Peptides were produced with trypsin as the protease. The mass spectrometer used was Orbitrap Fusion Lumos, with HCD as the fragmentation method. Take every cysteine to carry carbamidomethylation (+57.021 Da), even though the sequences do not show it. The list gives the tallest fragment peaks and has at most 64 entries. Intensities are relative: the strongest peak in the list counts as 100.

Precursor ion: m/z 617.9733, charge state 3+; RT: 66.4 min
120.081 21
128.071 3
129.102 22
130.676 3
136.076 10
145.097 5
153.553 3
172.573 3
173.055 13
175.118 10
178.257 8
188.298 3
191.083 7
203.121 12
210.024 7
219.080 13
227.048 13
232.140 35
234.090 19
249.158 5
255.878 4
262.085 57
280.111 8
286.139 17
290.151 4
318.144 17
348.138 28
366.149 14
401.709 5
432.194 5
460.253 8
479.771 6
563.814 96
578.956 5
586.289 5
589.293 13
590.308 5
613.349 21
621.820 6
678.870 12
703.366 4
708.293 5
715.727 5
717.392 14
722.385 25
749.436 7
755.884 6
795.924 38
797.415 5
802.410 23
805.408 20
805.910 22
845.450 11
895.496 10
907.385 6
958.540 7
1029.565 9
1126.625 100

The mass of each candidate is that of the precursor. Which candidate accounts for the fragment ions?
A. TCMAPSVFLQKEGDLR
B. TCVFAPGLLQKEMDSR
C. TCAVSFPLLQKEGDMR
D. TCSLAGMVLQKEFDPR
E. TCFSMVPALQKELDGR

Best fit: E
Matched b and y ions per candidate: 9 for A, 3 for B, 4 for C, 3 for D and 16 for E.

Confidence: 99%
Fragment ions: 120.081 immonium F; 173.055 int DG; 175.118 y1; 191.083 int SM-CO; 219.080 int SM; 232.140 y2; 234.090 a2; 262.085 b2; 286.139 int LDG; 348.138 int FSM-H2O; 366.149 int FSM; 460.253 y4; 479.771 y8^2; 563.814 y10^2; 589.293 y5; 613.349 y11^2; 678.870 y12^2; 708.293 b6-H2O; 717.392 y6; 722.385 y13^2; 795.924 y14^2; 845.450 y7; 958.540 y8; 1029.565 y9; 1126.625 y10